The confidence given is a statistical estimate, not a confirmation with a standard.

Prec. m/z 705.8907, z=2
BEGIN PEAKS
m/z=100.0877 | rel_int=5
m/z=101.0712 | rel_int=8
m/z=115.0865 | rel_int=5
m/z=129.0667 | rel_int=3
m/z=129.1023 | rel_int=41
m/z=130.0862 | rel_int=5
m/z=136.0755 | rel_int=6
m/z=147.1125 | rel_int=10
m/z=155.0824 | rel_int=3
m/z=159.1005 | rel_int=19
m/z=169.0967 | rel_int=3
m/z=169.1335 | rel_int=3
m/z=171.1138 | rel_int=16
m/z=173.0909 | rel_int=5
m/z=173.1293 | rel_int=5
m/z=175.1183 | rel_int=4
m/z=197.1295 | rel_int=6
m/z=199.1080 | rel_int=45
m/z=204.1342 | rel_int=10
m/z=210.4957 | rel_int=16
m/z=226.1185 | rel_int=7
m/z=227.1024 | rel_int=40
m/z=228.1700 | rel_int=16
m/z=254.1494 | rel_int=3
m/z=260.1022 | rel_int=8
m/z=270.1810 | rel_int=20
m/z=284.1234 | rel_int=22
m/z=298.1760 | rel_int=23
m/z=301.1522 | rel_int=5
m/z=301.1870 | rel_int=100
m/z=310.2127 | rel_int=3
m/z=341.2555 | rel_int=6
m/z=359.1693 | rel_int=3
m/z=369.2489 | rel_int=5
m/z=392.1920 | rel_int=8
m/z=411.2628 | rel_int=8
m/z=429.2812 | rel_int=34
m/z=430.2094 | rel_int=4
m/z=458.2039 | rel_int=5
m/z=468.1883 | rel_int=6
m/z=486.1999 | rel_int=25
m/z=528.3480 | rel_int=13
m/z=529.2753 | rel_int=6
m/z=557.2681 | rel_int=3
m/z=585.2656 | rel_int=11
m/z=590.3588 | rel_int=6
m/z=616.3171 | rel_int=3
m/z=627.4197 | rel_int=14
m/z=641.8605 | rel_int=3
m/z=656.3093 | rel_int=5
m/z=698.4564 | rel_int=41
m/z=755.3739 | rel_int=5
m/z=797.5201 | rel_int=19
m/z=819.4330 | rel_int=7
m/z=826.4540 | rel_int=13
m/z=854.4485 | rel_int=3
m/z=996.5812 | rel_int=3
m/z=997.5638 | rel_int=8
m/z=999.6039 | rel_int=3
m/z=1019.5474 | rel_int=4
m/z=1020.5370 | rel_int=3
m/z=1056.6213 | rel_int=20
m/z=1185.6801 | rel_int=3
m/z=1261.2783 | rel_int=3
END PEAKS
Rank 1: GAPEGW[+15.9949]VAVVKPGK - high
PTMs: oxidation on W6; Cleavages seen: 12 of 13; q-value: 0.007; Protein: Large ribosomal subunit protein uL16 (rplP, P14577); Position in protein: 88-101; Organism: Bacillus subtilis; Precursor neutral mass: 1409.767 Da; Residues whose order the peaks leave open: G1-A2
Peak annotations: 301.1870 y3, 129.1023 y1-18, 698.4564 y7, 429.2812 y4, 486.1999 internal PEGW[+15.9949], 284.1234 internal PEG, 1056.6213 y10, 270.1810 internal VAV, 797.5201 y8, 627.4197 y6, 528.3480 y5, 585.2656 internal PEGW[+15.9949]V, 204.1342 y2, 147.1125 y1, 101.0712 a2, 226.1185 b3, 130.0862 y1-17, 369.2489 internal VAVV, 430.2094 internal GW[+15.9949]VA, 641.8605 y12^2, 999.6039 y9, 129.0667 b2, 359.1693 internal GW[+15.9949]V

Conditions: Sample organism: Bacillus subtilis subsp. subtilis str. 168. Sample details: strain: 168. The proteins were cleaved with trypsin. Source instrument: Q Exactive.